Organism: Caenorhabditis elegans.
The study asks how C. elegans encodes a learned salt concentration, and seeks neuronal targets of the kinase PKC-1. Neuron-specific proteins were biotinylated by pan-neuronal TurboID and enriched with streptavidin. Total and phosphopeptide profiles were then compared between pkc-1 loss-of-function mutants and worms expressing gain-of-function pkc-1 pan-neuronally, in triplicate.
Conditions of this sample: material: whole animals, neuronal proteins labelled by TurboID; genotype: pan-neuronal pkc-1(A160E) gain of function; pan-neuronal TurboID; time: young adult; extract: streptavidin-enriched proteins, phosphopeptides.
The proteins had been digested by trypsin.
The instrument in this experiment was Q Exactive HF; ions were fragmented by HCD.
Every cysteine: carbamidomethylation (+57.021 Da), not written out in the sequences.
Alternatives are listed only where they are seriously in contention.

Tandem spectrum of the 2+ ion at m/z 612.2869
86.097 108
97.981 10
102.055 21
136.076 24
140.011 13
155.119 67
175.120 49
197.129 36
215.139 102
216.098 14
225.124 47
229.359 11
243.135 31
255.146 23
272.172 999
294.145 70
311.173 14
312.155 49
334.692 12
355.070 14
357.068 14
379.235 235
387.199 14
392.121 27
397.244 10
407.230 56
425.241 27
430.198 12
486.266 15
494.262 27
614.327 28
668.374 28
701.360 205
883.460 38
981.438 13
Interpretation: ELS[Phospho]ISQVDPR (confidence 99%)
PTMs: phosphorylation on S3 | Chemical formula: C48H83N14O21P | Theoretical neutral mass: 1222.5595 Da | Share of listed intensity explained: 74% | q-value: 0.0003 | Stretches of unproven order: E1-L2, S3-I4
Fragment matches:
ion	m/z
L/I immonium	86.097
a1	102.055
y1	175.120
a2	215.139
internal-SQ	216.098
b2-H2O	225.124
b2	243.135
y2-NH3	255.146
y2	272.172
b3-H3PO4	312.155
y3	387.199
b3-H2O	392.121
b4-H3PO4	425.241
internal-SQVD	430.198
y4	486.266
y5	614.327
y6	701.360
y8-H3PO4	883.460
y8	981.438